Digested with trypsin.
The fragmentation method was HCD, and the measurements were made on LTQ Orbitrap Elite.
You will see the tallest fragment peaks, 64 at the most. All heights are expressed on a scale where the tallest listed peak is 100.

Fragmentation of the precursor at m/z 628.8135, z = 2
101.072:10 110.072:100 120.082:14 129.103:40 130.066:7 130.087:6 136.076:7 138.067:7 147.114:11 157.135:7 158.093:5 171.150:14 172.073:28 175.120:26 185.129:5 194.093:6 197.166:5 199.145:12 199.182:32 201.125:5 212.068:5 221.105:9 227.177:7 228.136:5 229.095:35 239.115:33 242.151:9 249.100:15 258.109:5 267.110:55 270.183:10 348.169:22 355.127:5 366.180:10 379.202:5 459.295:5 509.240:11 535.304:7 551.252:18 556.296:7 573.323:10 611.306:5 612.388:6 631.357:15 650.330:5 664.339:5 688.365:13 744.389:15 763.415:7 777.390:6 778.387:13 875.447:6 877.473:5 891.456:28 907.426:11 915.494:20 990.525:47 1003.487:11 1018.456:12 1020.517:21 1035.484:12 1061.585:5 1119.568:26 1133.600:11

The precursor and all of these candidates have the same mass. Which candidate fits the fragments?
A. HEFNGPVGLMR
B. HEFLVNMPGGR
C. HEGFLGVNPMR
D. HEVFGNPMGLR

Option D, HEVFGNPMGLR. How many b and y ions does each candidate match? 4 for A, 4 for B, 4 for C and 8 for D.

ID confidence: 90%
Peak identities:
110.072,immonium H
120.082,immonium F
158.093,y1-NH3
175.120,y1
239.115,a2
249.100,b2-H2O
267.110,b2
348.169,b3-H2O
366.180,b3
556.296,y5-NH3
573.323,y5
744.389,y7
891.456,y8
990.525,y9
1119.568,y10
Further peaks fit a co-eluting peptide: NGGIGGLGGDLQAK, 2+, precursor 628.84. Ions: y1 147.114, b2 172.073, b3 229.095, y4 459.295, y7 688.365, y10 915.494